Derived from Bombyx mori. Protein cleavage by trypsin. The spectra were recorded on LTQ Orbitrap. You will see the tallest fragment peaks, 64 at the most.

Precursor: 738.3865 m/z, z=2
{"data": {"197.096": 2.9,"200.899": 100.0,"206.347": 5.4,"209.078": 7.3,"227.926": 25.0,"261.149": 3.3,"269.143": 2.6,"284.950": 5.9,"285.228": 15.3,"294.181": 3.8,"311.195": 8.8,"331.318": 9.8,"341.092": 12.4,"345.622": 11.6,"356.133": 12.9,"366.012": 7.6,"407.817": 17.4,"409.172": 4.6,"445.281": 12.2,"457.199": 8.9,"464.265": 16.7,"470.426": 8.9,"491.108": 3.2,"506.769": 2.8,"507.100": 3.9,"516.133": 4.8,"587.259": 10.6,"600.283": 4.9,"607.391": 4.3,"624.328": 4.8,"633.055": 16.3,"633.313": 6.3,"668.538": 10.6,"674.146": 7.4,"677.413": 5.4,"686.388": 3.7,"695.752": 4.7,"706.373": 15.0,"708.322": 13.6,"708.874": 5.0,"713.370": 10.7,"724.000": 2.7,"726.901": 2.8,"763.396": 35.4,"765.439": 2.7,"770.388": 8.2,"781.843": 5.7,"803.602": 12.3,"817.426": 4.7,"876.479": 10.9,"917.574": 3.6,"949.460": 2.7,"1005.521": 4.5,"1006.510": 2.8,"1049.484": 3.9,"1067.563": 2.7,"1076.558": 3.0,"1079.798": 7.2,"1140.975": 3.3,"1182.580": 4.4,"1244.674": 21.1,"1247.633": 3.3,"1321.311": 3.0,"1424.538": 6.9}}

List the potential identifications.
VELEEIGPSIDFK - 0.99

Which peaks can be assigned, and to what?
294.181 = y2, 600.283 = b5, 624.328 = y11^2+, 706.373 = y6, 713.370 = b6, 763.396 = y7, 770.388 = b7, 876.479 = y8, 1005.521 = y9, 1067.563 = b10, 1182.580 = b11, 1247.633 = y11

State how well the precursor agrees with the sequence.
The m/z should be 738.3850 in theory, so the error is +2.0 ppm.